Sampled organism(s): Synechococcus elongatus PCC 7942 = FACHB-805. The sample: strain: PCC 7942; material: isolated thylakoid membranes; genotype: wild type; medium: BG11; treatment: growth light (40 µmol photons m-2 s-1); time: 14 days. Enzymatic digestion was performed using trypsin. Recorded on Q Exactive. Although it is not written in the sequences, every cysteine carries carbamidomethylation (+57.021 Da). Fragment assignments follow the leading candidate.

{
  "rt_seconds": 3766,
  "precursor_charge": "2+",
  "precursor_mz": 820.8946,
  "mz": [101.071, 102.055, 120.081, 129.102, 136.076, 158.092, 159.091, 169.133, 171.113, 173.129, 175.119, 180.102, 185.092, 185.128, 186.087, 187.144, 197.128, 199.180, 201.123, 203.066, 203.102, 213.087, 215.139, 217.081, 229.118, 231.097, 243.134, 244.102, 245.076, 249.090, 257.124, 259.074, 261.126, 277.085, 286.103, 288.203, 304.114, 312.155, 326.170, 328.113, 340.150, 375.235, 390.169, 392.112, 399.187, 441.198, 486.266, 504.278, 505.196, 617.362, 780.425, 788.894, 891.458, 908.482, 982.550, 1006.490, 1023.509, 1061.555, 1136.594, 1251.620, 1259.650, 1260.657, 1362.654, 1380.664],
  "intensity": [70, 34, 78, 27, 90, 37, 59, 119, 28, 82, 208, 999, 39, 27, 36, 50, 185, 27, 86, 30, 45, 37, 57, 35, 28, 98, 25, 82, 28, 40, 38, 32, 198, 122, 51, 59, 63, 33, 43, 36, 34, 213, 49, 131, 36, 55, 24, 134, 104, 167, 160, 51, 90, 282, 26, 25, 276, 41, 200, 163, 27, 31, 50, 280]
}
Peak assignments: {"175.119": "y1", "288.203": "y2", "375.235": "y3", "504.278": "y4", "617.362": "y5", "780.425": "y6", "908.482": "y7", "1023.509": "y8", "1136.594": "y9", "1251.620": "y10", "1380.664": "y11", "261.126": "b2", "390.169": "b3", "505.196": "b4", "158.092": "y1-NH3", "486.266": "y4-H2O", "891.458": "y7-NH3", "1006.490": "y8-NH3", "1362.654": "y11-H2O", "197.128": "b2-CH4SO", "326.170": "b3-CH4SO", "441.198": "b4-CH4SO", "788.894": "precursor-CH4SO++", "173.129": "internal SI-CO", "201.123": "internal SI", "215.139": "internal LE-CO", "217.081": "internal ES", "229.118": "internal DL", "243.134": "internal LE", "245.076": "internal ED", "249.090": "internal M(ox)E-CO", "259.074": "internal M(ox)E-H2O", "277.085": "internal M(ox)E", "392.112": "internal M(ox)ED", "101.071": "imm. Q", "102.055": "imm. E", "136.076": "imm. Y"}
Leading candidate: LM(ox)EDLDQYLESIR (confidence 99%)
Modifications: oxidation on M2 | Elemental formula: C70H113N17O26S | Calculated monoisotopic mass: 1639.7763 Da | Bonds covered: 11 of 12 | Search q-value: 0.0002 | Residues whose order the peaks leave open: L1-M2